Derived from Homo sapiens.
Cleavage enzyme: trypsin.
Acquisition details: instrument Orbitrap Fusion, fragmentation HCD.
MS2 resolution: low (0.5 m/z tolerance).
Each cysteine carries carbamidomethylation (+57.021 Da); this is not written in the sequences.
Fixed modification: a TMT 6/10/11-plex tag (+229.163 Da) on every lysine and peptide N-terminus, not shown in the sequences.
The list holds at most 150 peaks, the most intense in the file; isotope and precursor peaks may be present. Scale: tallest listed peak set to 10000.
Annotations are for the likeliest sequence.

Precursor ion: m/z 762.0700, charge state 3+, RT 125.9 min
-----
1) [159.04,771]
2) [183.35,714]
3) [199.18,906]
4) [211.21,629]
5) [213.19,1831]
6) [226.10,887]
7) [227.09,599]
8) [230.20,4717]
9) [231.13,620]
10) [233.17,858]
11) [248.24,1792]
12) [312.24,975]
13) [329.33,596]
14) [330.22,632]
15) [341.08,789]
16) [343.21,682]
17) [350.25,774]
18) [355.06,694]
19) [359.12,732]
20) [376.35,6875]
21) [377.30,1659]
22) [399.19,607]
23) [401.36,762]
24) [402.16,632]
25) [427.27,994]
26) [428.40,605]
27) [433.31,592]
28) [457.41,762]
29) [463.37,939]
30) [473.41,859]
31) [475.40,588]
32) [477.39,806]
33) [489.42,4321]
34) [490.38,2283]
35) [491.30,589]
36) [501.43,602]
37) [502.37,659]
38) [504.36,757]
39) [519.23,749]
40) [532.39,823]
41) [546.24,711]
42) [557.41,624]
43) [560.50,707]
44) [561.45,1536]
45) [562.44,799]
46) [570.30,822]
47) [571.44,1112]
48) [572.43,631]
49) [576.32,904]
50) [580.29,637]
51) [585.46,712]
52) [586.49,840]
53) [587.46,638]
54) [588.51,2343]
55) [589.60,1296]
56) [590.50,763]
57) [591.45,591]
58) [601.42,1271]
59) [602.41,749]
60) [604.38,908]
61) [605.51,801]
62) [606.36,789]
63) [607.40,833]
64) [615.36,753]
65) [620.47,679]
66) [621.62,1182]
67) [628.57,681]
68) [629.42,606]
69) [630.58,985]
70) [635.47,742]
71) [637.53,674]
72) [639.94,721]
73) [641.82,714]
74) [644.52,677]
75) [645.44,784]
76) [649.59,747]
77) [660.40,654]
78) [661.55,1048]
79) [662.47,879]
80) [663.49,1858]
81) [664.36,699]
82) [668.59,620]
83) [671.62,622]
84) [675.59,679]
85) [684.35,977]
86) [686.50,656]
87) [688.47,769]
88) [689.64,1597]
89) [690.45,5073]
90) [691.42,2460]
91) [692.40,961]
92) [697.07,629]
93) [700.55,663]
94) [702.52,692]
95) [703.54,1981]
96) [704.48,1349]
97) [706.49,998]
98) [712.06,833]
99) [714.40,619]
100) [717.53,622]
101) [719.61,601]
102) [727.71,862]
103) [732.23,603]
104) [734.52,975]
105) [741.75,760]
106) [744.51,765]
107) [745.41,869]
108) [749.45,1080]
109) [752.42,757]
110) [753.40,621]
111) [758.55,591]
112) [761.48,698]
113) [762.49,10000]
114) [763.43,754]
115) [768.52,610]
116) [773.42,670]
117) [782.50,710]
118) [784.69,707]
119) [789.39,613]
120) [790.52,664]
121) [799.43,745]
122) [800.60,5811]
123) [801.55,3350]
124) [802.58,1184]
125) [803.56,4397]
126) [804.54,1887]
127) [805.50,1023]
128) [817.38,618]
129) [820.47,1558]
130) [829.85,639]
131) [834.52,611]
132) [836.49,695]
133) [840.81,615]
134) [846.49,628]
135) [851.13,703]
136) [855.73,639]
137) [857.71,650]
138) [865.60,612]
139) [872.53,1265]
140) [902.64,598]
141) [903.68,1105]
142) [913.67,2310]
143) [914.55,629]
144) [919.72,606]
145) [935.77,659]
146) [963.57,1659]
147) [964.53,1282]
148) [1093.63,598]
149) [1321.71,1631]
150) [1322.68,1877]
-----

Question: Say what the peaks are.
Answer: 376.35 -> y1 +K, 489.42 -> y2 +L, 588.51 -> y3 +V, 703.54 -> y4 +D, 800.60 -> y5 +P, 561.45 -> b3 +FLA, 690.45 -> b4 +E, 803.56 -> b5 +L, 571.44 -> y3-NH3, 686.50 -> y4-NH3, 661.55 -> y9(2+) or b9(2+), 963.57 -> b6 or y6, 1321.71 -> y9 or b9, 691.42 -> b4 iso1, 801.55 -> y5 iso1, 804.54 -> b5 iso1

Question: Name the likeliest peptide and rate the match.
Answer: FLAELCENDYPDVLK
Assignment confidence: very high

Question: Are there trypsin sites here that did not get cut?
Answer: None present.

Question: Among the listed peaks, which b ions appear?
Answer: b3, b4 and b5.